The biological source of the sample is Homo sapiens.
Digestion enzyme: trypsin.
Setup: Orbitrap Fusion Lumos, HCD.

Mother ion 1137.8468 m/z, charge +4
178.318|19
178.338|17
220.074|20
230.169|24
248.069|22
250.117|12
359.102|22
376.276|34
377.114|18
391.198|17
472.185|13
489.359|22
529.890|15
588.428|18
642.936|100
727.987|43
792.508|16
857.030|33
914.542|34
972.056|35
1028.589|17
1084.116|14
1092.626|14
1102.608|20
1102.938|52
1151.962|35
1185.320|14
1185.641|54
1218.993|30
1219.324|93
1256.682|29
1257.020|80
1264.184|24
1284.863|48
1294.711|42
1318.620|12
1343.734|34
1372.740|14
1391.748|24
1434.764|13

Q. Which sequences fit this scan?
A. C[Carbamidomethyl]SEGSFLLTTFPRPVTVEPMDQLDDEEGLPEK[TMT6plex]LVIK[TMT6plex] - firm, 99%

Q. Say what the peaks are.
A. a2 = 220.074, tag ion = 230.169, b2 = 248.069, b3-H2O = 359.102, y1 = 376.276, b3 = 377.114, int. PMDQ = 472.185, y2 = 489.359, y5^2 = 529.890, y3 = 588.428, y7^2 = 642.936, y9^2 = 727.987, y10^2 = 792.508, y11^2 = 857.030, y12^2 = 914.542, y13^2 = 972.056, y14^2 = 1028.589, y15-NH3^2 = 1084.116, y15^2 = 1092.626, y25^3 = 1102.608, y25^3 iso1 = 1102.938, y27^3 = 1185.320, y28^3 = 1218.993, y28^3 iso1 = 1219.324, y29^3 = 1256.682, y29^3 iso1 = 1257.020, y18^2 = 1264.184, y7 = 1284.863

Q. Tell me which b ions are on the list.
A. b2 and b3.

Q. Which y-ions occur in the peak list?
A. y1, y2, y3, y5, y7, y9, y10, y11, y12, y13, y14, y15, y18, y25, y27, y28 and y29.

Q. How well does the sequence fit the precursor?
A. The error is -0.1 ppm, given a calculated m/z of 1137.8469.

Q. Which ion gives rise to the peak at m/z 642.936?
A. Peak m/z 642.936 -> y7^2: the last 7 residues (PEKLVIK), charge 2+.